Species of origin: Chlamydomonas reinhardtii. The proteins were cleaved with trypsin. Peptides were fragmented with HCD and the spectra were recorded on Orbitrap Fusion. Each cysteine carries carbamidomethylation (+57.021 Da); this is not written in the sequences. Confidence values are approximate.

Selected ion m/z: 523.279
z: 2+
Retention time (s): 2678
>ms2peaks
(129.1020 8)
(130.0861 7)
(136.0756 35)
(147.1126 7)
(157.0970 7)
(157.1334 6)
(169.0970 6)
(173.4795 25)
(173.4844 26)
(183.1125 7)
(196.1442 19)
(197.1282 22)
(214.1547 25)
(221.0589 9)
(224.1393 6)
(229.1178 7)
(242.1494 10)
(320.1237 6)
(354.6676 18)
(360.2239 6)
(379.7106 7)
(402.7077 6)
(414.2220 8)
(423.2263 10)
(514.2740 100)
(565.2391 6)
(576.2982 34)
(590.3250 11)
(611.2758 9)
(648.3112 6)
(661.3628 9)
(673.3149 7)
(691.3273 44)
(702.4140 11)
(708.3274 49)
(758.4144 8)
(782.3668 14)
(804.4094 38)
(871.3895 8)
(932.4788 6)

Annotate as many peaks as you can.
147.1126 y1+ +K; 360.2239 y3+ +NV; 576.2982 y5+ +SE; 691.3273 y6+ +D; 804.4094 y7+ +L; 402.7077 y7++; 242.1494 b2+ +QL; 129.1020 y1-H2O+; 130.0861 y1-NH3+; 673.3149 y6-H2O+; 224.1393 b2-H2O+; 782.3668 b7-H2O+; 214.1547 a2+; 514.2740 parent-H2O++; 229.1178 int LD

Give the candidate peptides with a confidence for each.
QLLDSENVK (0.99)

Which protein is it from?
Chalcone-flavonone isomerase family protein (CHLRE_12g517100v5, A0A2K3D3T8), residues 247 to 255.

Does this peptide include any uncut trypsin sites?
There are none.

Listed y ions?
y1, y3, y5, y6 and y7.